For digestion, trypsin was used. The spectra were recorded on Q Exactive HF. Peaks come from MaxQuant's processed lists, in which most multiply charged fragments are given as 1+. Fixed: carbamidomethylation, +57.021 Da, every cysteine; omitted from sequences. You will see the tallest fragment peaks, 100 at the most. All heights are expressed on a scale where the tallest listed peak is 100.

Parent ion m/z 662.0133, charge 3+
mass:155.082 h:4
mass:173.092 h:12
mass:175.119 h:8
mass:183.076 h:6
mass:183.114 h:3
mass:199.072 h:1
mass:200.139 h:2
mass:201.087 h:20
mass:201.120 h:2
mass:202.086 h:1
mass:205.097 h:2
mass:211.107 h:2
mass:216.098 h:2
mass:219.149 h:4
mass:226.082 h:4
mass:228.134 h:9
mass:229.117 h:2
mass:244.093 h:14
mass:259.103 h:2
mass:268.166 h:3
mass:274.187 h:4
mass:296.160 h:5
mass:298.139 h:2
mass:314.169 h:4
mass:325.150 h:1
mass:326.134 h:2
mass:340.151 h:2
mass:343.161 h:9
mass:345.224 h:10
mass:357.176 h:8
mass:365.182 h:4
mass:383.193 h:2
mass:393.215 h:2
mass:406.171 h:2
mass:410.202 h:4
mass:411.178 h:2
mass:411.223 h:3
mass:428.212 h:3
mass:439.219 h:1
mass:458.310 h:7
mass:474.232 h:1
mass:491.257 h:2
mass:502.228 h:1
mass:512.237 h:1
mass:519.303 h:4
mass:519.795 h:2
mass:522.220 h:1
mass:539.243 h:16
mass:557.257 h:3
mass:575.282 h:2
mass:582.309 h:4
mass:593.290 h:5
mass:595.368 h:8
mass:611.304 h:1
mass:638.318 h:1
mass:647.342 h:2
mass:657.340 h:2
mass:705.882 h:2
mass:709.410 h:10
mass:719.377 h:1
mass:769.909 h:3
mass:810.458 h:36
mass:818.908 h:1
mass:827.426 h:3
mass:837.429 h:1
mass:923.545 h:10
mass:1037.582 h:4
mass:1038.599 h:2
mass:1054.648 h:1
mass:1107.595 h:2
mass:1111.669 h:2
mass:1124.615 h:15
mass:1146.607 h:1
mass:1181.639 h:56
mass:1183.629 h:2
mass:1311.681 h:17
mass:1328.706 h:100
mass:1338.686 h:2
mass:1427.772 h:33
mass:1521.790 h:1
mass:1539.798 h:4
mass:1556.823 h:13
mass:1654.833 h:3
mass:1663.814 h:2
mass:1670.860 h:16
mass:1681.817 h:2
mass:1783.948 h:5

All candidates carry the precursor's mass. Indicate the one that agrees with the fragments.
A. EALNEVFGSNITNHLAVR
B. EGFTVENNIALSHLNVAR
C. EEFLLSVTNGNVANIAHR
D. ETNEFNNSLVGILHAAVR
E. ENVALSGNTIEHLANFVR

Best fit: A
Ion matches (b and y): 21 for A, 3 for B, 1 for C, 3 for D and 5 for E.

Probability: 99%
Matched peaks: {"175.12": "y1", "274.19": "y2", "345.22": "y3", "458.31": "y4", "595.37": "y5", "709.41": "y6", "810.46": "y7", "923.55": "y8", "1037.58": "y9", "519.30": "y9^2", "1124.62": "y10", "1181.64": "y11", "1328.71": "y12", "1427.77": "y13", "1556.82": "y14", "1670.86": "y15", "1783.95": "y16", "201.09": "b2", "314.17": "b3", "428.21": "b4", "557.26": "b5", "1107.60": "y10-NH3", "1311.68": "y12-NH3", "705.88": "y13-NH3^2", "1539.80": "y14-NH3", "769.91": "y14-H2O^2", "827.43": "y15-NH3^2", "183.08": "b2-H2O", "296.16": "b3-H2O", "410.20": "b4-H2O", "539.24": "b5-H2O", "638.32": "b6-H2O", "173.09": "a2", "200.14": "int LN-CO", "205.10": "int FG", "211.11": "int EV-H2O", "216.10": "int TN", "226.08": "int NE-H2O", "228.13": "int LN", "229.12": "int EV", "244.09": "int NE", "259.10": "int GSN", "325.15": "int NEV-H2O", "343.16": "int NEV", "357.18": "int LNE", "406.17": "int FGSN"}